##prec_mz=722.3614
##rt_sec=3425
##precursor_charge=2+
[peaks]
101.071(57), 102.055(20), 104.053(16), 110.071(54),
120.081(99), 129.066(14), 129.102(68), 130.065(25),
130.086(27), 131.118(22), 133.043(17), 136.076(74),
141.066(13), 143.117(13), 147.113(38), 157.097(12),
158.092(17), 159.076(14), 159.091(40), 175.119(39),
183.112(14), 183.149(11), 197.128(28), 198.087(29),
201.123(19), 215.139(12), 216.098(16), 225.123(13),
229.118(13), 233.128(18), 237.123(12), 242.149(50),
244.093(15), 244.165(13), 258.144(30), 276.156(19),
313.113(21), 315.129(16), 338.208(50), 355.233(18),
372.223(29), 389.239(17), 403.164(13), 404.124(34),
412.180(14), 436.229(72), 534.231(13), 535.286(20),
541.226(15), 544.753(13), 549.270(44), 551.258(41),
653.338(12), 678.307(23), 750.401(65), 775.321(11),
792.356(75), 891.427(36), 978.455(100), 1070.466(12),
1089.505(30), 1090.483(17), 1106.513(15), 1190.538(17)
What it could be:
1. [Gln->pyro-Glu]-QILQSVNEC[Carbamidomethyl]IEK [firm, 99%]
Error: +0.5 ppm | Bond coverage: 10 of 11 | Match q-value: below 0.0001 | Protein match: Glycerol kinase 2 (GK2, A0AC11B6S9) | Order not shown by the fragments: Q1-I2
Matched peaks:
147.113 y1
276.156 y2
389.239 y3
549.270 y4
678.307 y5
792.356 y6
891.427 y7
978.455 y8
1106.513 y9
225.123 b2
338.208 b3
129.102 y1-H2O
130.086 y1-NH3
258.144 y2-H2O
775.321 y6-NH3
544.753 y9-H2O++
535.286 b5-H2O
197.128 a2
355.233 int. ILQ
403.164 int. EC[Carbamidomethyl]I
404.124 int. NEC[Carbamidomethyl]
101.071 imm. Q
102.055 imm. E
133.043 imm. C(cam)

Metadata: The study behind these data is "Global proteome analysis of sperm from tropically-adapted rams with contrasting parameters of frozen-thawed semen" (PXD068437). The sample material stems from Ovis aries. Label-free shotgun proteomics of sperm from tropically adapted hair rams classified as high or low semen freezability based on the loss of post-thaw motility. Each ram contributed two pooled sperm samples, from odd- and even-numbered collection days, each run in technical duplicate. The aim was to find proteins linked to sperm cryotolerance. Sample details: strain: hair sheep. Digestion: trypsin. Spectrometer: Q Exactive Plus.